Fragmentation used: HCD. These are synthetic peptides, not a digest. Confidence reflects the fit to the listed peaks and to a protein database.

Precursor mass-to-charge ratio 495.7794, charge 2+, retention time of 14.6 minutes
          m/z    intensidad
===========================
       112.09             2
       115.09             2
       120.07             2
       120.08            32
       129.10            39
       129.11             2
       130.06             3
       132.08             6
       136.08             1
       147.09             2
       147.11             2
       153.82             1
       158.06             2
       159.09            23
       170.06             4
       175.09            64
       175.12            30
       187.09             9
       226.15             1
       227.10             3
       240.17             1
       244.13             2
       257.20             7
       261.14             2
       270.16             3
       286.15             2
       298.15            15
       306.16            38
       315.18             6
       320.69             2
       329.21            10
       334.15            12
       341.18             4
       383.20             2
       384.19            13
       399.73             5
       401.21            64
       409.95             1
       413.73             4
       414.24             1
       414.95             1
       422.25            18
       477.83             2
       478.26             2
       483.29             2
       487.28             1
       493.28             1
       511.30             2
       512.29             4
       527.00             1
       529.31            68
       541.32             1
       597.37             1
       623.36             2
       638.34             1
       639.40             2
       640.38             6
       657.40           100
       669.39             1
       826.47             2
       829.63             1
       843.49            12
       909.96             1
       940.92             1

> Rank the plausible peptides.
  FWKKPER	confident

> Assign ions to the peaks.
y5 (657.40) | y4 (529.31) | y3 (401.21) | a2 (306.16) | F immonium (120.08) | y1 (175.12) | W immonium (159.09) | y6++ (422.25) | y3-NH3 (384.19) | b2 (334.15) | y6 (843.49) | y5++ (329.21) | int KK (257.20) | int WK (315.18) | y5-NH3 (640.38) | y6-NH3++ (413.73) | y4-NH3 (512.29) | int PE (227.10) | R-NH3 immonium (112.09) | R immonium (129.11) | y3-H2O (383.20) | y5-NH3++ (320.69) | y5-H2O (639.40) | y4-H2O (511.30) | y2-H2O (286.15) | b5-H2O (669.39) | int KP (226.15)

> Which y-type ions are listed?
y1, y3, y4, y5 and y6.